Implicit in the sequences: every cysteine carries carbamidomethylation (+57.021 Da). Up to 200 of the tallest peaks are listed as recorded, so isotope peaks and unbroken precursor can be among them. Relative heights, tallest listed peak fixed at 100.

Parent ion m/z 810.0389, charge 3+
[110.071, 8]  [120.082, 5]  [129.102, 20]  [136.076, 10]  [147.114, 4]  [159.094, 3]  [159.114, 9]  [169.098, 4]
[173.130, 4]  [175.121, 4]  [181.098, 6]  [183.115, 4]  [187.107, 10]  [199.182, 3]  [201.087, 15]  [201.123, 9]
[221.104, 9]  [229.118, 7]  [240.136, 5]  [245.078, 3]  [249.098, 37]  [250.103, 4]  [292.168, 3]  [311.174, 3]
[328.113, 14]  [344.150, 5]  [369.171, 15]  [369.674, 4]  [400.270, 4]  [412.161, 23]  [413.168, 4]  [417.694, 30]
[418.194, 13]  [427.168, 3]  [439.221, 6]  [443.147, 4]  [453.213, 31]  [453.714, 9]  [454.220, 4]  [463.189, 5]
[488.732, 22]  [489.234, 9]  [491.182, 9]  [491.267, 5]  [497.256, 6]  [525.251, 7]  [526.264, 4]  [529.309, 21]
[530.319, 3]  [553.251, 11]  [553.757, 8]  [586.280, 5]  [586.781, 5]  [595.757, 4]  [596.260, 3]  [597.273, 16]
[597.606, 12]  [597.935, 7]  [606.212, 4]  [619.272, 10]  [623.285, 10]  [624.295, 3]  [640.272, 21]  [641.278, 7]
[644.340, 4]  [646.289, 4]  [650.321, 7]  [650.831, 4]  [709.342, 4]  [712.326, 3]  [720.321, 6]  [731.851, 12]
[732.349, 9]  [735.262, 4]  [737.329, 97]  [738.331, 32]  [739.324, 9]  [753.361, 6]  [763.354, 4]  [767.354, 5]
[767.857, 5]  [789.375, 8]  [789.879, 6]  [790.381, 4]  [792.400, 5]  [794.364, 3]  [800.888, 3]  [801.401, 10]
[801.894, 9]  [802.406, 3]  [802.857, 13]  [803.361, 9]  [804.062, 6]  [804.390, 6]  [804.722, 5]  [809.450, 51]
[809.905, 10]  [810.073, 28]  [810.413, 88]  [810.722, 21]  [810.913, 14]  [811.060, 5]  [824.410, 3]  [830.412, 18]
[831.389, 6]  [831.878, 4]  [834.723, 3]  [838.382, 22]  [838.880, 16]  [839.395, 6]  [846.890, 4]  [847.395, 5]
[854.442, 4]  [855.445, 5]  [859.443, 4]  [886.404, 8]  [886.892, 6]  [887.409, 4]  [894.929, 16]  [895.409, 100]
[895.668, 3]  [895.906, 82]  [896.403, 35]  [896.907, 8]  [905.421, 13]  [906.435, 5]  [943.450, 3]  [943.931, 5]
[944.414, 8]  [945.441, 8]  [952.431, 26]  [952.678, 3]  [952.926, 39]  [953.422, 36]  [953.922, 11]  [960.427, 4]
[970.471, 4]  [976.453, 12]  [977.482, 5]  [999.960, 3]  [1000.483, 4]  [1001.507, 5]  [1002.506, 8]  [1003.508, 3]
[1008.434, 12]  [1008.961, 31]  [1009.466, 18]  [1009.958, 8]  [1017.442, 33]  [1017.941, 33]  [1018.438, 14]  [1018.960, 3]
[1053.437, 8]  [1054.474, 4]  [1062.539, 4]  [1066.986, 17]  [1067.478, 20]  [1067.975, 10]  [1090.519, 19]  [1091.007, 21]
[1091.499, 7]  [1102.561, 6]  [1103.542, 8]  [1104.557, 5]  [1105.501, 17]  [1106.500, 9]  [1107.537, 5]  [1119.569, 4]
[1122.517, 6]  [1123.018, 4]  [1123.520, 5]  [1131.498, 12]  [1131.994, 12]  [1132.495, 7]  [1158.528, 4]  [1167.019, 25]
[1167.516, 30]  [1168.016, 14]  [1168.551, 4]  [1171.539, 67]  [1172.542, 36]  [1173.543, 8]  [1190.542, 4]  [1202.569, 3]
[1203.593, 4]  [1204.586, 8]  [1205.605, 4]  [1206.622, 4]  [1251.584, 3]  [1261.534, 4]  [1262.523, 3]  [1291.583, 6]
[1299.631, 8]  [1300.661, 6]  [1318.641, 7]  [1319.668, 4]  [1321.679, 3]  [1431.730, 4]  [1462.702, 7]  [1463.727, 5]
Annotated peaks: 175.121 [y1] | 526.264 [y4] | 1053.437 [y8] | 595.757 [y9^2+] | 646.289 [y10^2+] | 767.354 [y12^2+] | 802.857 [y13^2+] | 838.382 [y14^2+] | 894.929 [y15^2+] | 952.431 [y16^2+] | 1008.961 [y17^2+] | 1090.519 [y18^2+] | 249.098 [b2] | 412.161 [b3] | 525.251 [b4] | 640.272 [b5] | 753.361 [b6] | 824.410 [b7] | 794.364 [y13-NH3^2+] | 886.404 [y15-NH3^2+] | 943.450 [y16-H2O^2+] | 943.931 [y16-NH3^2+] | 999.960 [y17-H2O^2+] | 1000.483 [y17-NH3^2+] | 439.221 [b8-H2O^2+] | 1119.569 [b10-H2O] | 221.104 [a2] | 497.256 [a4] | 110.071 [H immonium] | 136.076 [Y immonium] | 250.103 [b2 isotope] | 413.168 [b3 isotope] | 596.260 [y9^2+ isotope] | 641.278 [b5 isotope] | 767.857 [y12^2+ isotope] | 803.361 [y13^2+ isotope] | 838.880 [y14^2+ isotope] | 952.926 [y16^2+ isotope] | 953.422 [y16^2+ 2nd isotope] | 953.922 [y16^2+ 3rd isotope] | 1009.466 [y17^2+ isotope] | 1009.958 [y17^2+ 2nd isotope]
Proposed peptides: {"[Gln->pyro-Glu]-QHYLDLAAEITHTCHESYTR": 0.99}
Elemental formula: C105H154N30O35S
Monoisotopic mass: 2427.0914 Da
Mass error: +1.4 ppm
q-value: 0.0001
Measured neutral mass: 2427.095 Da

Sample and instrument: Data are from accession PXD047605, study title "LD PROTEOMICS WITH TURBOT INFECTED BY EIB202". The origin of the sample is Scophthalmus maximus. Sample conditions: material: liver lipid droplets; time: 48 hours post-injection; treatment: PBS injection (control). Protease: trypsin. The mass spectrometer used was Q Exactive HF, with HCD as the fragmentation method.